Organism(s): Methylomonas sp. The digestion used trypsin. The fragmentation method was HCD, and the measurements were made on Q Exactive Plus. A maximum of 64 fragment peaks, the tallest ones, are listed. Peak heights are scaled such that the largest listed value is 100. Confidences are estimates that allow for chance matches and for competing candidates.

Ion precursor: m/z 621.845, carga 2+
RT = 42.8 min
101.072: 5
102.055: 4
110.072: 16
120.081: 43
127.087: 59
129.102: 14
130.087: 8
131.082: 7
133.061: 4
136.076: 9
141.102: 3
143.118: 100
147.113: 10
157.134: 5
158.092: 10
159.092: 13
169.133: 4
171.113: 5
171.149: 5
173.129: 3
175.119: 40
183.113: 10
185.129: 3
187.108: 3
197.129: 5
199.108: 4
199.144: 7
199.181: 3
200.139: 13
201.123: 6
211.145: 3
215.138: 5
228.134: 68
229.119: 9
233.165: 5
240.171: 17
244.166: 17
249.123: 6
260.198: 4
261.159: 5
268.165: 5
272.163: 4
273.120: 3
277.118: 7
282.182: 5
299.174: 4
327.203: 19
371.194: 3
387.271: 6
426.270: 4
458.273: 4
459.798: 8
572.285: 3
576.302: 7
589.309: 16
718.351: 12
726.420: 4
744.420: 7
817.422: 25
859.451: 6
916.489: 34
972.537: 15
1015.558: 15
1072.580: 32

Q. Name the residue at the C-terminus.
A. Arginine, i.e. R.

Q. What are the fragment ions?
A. 175.12 -> y1 +R, 589.31 -> y4 +WLD, 718.35 -> y5 +E, 817.42 -> y6 +V, 916.49 -> y7 +V, 1015.56 -> y8 +V, 1072.58 -> y9 +G, 171.11 -> b1 +[Carbamidomethyl]-I, 228.13 -> b2 +G, 327.20 -> b3 +V, 426.27 -> b4 +V, 158.09 -> y1-17, 273.12 -> y2-17, 572.29 -> y4-17, 143.12 -> a1, 200.14 -> a2, 171.15 -> int VV-28, 199.14 -> int VV, 201.12 -> int VE-28, 229.12 -> int VE, 102.06 -> imm E, 159.09 -> imm W

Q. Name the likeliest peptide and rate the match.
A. {"[Carbamidomethyl]-IGVVVEWLDR": "strong, 85%"}

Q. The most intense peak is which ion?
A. The m/z 143.118 peak is a1, meaning the first residue (I), charge 1+, minus CO.